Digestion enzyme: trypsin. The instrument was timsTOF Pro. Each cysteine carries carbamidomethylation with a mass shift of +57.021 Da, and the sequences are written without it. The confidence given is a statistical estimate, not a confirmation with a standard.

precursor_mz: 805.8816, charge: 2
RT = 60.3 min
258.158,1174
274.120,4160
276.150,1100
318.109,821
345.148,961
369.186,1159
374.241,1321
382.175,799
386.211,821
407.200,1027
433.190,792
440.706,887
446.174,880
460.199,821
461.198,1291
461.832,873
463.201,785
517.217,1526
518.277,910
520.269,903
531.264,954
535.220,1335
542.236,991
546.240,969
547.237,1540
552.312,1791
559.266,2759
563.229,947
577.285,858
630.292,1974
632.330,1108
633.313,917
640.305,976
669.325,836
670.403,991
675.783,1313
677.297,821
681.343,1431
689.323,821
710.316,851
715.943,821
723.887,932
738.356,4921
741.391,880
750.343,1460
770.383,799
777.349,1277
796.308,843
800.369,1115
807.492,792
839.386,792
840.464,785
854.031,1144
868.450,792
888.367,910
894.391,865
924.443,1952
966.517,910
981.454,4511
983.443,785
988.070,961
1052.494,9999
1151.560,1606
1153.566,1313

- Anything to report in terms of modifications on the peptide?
  No, none to report.

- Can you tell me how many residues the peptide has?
  Peptide length = 13 residues.

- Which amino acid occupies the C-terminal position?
  Lysine, written K.

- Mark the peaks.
  276.150 -> y2 | 518.277 -> y4 | 681.343 -> y5 | 738.356 -> y6 | 924.443 -> y7 | 981.454 -> y8 | 1052.494 -> y9 | 1151.560 -> y10 | 669.325 -> y11++ | 274.120 -> b2 | 460.199 -> b3 | 559.266 -> b4 | 630.292 -> b5 | 517.217 -> int CWVA

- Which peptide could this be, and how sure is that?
  1. ICWVAGWGYIEEK: firm

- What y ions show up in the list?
  y2, y4, y5, y6, y7, y8, y9, y10 and y11.